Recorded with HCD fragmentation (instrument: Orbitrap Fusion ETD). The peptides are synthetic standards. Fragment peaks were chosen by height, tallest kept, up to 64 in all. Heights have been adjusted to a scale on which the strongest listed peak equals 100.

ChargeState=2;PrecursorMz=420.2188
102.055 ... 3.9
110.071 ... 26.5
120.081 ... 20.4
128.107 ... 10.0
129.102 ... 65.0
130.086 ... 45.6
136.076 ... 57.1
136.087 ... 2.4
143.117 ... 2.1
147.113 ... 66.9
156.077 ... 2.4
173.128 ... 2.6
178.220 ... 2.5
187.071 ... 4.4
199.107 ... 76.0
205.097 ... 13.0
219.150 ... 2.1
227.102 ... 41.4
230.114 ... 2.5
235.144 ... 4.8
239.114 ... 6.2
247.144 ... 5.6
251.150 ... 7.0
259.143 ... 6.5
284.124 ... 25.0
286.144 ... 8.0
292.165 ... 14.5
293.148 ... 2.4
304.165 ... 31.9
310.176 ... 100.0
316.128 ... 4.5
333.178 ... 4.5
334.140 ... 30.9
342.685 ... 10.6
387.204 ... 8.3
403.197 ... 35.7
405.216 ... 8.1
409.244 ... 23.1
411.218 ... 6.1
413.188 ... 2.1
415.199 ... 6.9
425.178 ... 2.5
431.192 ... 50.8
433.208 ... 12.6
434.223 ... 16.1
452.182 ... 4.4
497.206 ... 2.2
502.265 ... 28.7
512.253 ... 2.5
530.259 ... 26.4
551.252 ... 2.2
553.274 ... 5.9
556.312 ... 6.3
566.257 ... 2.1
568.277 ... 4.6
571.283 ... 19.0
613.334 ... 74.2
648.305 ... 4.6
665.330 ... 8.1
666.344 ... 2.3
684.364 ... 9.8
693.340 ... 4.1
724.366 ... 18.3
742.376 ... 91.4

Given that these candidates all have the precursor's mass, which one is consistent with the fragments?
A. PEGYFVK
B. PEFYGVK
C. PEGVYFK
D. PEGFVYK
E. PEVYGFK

Answer: D, PEGFVYK. Matched b and y fragment ions: 7 for A, 5 for B, 7 for C, 10 for D and 5 for E.

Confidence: high, 99%
Labelled peaks: 102.055 = imm. E, 120.081 = imm. F, 129.102 = y_1-H2O, 130.086 = y_1-NH3, 136.076 = imm. Y, 147.113 = y_1, 187.071 = EG internal, 199.107 = a_2, 205.097 = GF internal, 219.150 = FV-CO internal, 227.102 = b_2, 247.144 = FV internal, 284.124 = b_3, 292.165 = y_2-H2O, 293.148 = y_2-NH3, 304.165 = GFV internal, 310.176 = y_2, 316.128 = EGF-H2O internal, 334.140 = EGF internal, 403.197 = a_4, 409.244 = y_3, 431.192 = b_4, 433.208 = EGFV internal, 502.265 = a_5, 512.253 = b_5-H2O, 530.259 = b_5, 556.312 = y_4, 613.334 = y_5, 724.366 = y_6-H2O, 742.376 = y_6